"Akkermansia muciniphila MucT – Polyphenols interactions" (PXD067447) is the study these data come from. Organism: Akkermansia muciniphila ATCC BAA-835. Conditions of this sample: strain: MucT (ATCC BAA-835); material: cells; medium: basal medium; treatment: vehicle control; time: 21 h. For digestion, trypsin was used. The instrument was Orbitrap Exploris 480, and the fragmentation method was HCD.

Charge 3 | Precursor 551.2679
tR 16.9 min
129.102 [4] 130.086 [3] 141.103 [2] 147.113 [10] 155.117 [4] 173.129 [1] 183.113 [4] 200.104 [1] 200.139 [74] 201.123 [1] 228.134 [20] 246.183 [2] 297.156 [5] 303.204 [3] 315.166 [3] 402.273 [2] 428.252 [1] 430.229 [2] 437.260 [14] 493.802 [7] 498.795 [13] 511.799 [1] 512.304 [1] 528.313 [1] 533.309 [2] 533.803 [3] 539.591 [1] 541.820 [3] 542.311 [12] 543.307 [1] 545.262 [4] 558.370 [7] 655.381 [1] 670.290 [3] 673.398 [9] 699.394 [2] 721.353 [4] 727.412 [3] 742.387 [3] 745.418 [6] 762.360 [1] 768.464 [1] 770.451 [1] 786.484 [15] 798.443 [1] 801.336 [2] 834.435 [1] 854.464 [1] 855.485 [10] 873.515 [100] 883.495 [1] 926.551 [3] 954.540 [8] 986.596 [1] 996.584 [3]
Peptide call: QSSNRNMLGAYGPEK (90%)
Modifications: none | Calculated mass: 1650.7784 Da | Bond coverage: 5 of 14 | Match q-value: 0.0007 | Source protein: Serine/threonine protein kinase (Amuc_0196, B2UM91) | Protein positions: 396-410 | Species: Akkermansia muciniphila | Neutral mass: 1650.782 Da
Ion assignments: 147.113 y(1)+, 430.229 y(4)+, 721.353 y(7)+, 834.435 y(8)+, 762.360 y(14)++, 129.102 y(1)-H2O+, 130.086 y(1)-NH3+, 670.290 b(6)-NH3+, 801.336 b(7)-NH3+, 545.262 precursor-H2O+++